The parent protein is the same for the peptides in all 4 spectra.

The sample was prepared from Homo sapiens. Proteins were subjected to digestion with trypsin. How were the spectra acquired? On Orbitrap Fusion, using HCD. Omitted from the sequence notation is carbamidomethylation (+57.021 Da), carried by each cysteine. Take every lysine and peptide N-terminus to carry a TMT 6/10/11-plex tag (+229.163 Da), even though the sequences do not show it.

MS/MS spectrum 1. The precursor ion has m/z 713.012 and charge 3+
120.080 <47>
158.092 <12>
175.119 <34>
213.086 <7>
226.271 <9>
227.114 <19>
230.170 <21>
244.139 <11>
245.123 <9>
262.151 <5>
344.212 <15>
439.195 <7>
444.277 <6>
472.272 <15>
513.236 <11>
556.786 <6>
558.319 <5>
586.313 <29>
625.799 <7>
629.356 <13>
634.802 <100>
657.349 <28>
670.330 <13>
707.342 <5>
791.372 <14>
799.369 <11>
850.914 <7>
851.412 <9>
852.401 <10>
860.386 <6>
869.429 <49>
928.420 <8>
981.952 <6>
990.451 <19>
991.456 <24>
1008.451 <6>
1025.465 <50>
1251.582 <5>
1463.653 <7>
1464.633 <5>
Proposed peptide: NQNAPDSRPEENFFSR, confident, 99%
Fragment matches:
120.080 <47> <imm(F)>
158.092 <12> <y1-NH3>
175.119 <34> <y1>
213.086 <7> <internal-PD>
226.271 <9> <?>
227.114 <19> <?>
230.170 <21> <intact tag>
244.139 <11> <y2-H2O>
245.123 <9> <y2-NH3>
262.151 <5> <y2>
344.212 <15> <b1>
439.195 <7> <?>
444.277 <6> <a2>
472.272 <15> <b2>
513.236 <11> <y8 2+>
556.786 <6> <b8 2+>
558.319 <5> <a3>
586.313 <29> <b3>
625.799 <7> <y10-H2O 2+>
629.356 <13> <a4>
634.802 <100> <y10 2+>
657.349 <28> <b4>
670.330 <13> <y5>
707.342 <5> <parent-NH3 3+>
791.372 <14> <b12 2+>
799.369 <11> <y6>
850.914 <7> <?>
851.412 <9> <b6-H2O>
852.401 <10> <b6-NH3>
860.386 <6> <?>
869.429 <49> <b6>
928.420 <8> <y7>
981.952 <6> <b15 2+>
990.451 <19> <?>
991.456 <24> <?>
1008.451 <6> <?>
1025.465 <50> <y8>
1251.582 <5> <y10-NH3>
1463.653 <7> <y12-NH3>
1464.633 <5> <?>

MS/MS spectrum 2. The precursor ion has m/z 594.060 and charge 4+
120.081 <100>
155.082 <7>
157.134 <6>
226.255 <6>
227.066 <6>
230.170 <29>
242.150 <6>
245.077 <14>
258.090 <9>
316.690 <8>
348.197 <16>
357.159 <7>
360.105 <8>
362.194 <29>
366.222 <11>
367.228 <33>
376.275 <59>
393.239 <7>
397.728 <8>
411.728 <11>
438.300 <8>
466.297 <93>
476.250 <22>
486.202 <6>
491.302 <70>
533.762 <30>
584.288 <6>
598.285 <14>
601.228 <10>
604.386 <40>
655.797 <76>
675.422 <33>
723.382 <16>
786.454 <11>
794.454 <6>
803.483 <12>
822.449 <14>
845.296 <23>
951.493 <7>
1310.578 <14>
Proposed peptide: HVPCVEDEDFIQALDK, confident, 99%
Fragment matches:
120.081 <100> <imm(F)>
155.082 <7> <?>
157.134 <6> <?>
226.255 <6> <?>
227.066 <6> <internal-ED-H2O>
230.170 <29> <intact tag>
242.150 <6> <internal-IQ>
245.077 <14> <internal-ED>
258.090 <9> <internal-PC>
316.690 <8> <?>
348.197 <16> <?>
357.159 <7> <internal-VPC>
360.105 <8> <internal-DED>
362.194 <29> <b4 2+>
366.222 <11> <?>
367.228 <33> <b1>
376.275 <59> <y1>
393.239 <7> <y5-H2O 2+>
397.728 <8> <?>
411.728 <11> <b5 2+>
438.300 <8> <a2>
466.297 <93> <b2>
476.250 <22> <b6 2+>
486.202 <6> <internal-PCVE>
491.302 <70> <y2>
533.762 <30> <b7 2+>
584.288 <6> <?>
598.285 <14> <b8 2+>
601.228 <10> <internal-PCVED>
604.386 <40> <y3>
655.797 <76> <b9 2+>
675.422 <33> <y4>
723.382 <16> <b4>
786.454 <11> <y5-NH3>
794.454 <6> <a5>
803.483 <12> <y5>
822.449 <14> <b5>
845.296 <23> <?>
951.493 <7> <b6>
1310.578 <14> <b9>

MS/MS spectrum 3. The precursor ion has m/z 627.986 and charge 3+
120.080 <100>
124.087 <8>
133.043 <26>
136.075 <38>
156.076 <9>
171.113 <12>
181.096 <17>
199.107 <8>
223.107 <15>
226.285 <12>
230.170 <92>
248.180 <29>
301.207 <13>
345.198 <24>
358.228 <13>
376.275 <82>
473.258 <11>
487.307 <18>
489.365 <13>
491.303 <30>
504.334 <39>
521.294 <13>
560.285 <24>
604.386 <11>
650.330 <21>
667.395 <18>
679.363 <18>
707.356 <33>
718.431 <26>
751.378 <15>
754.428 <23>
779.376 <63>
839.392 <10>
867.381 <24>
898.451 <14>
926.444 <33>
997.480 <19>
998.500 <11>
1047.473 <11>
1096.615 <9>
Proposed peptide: QYEEFAMSYQK, confident, 99%
Fragment matches:
120.080 <100> <imm(F)>
124.087 <8> <?>
133.043 <26> <?>
136.075 <38> <imm(Y)>
156.076 <9> <?>
171.113 <12> <?>
181.096 <17> <?>
199.107 <8> <?>
223.107 <15> <?>
226.285 <12> <?>
230.170 <92> <intact tag>
248.180 <29> <?>
301.207 <13> <?>
345.198 <24> <?>
358.228 <13> <b1>
376.275 <82> <y1>
473.258 <11> <?>
487.307 <18> <y2-NH3>
489.365 <13> <?>
491.303 <30> <?>
504.334 <39> <y2>
521.294 <13> <b2>
560.285 <24> <?>
604.386 <11> <?>
650.330 <21> <b3>
667.395 <18> <y3>
679.363 <18> <?>
707.356 <33> <?>
718.431 <26> <?>
751.378 <15> <a4>
754.428 <23> <y4>
779.376 <63> <b4>
839.392 <10> <?>
867.381 <24> <?>
898.451 <14> <a5>
926.444 <33> <b5>
997.480 <19> <b6>
998.500 <11> <?>
1047.473 <11> <?>
1096.615 <9> <?>

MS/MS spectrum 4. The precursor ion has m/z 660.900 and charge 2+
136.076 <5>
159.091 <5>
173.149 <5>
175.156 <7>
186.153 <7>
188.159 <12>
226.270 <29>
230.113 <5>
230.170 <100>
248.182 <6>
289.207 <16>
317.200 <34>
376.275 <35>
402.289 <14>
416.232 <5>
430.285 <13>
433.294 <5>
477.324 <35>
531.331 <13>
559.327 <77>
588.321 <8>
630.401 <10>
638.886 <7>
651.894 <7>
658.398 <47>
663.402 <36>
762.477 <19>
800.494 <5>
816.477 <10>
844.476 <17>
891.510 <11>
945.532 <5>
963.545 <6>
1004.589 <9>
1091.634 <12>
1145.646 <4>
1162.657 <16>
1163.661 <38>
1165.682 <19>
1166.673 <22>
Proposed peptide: SLEVWTK, confident, 99%
Fragment matches:
136.076 <5> <?>
159.091 <5> <imm(W)>
173.149 <5> <?>
175.156 <7> <?>
186.153 <7> <?>
188.159 <12> <?>
226.270 <29> <?>
230.113 <5> <?>
230.170 <100> <intact tag>
248.182 <6> <?>
289.207 <16> <a1>
317.200 <34> <b1>
376.275 <35> <y1>
402.289 <14> <a2>
416.232 <5> <?>
430.285 <13> <b2>
433.294 <5> <?>
477.324 <35> <y2>
531.331 <13> <a3>
559.327 <77> <b3>
588.321 <8> <?>
630.401 <10> <a4>
638.886 <7> <?>
651.894 <7> <parent-H2O 2+>
658.398 <47> <b4>
663.402 <36> <y3>
762.477 <19> <y4>
800.494 <5> <?>
816.477 <10> <a5>
844.476 <17> <b5>
891.510 <11> <y5>
945.532 <5> <b6>
963.545 <6> <?>
1004.589 <9> <y6>
1091.634 <12> <?>
1145.646 <4> <?>
1162.657 <16> <?>
1163.661 <38> <?>
1165.682 <19> <?>
1166.673 <22> <?>

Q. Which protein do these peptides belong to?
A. Regulator of nonsense transcripts 2 (UPF2, Q9HAU5).

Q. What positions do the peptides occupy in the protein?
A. NQNAPDSRPEENFFSR (148-163), QYEEFAMSYQK (398-408), SLEVWTK (958-964), HVPCVEDEDFIQALDK (1104-1119).

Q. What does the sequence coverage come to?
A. 4% of the sequence (50 out of 1272 residues).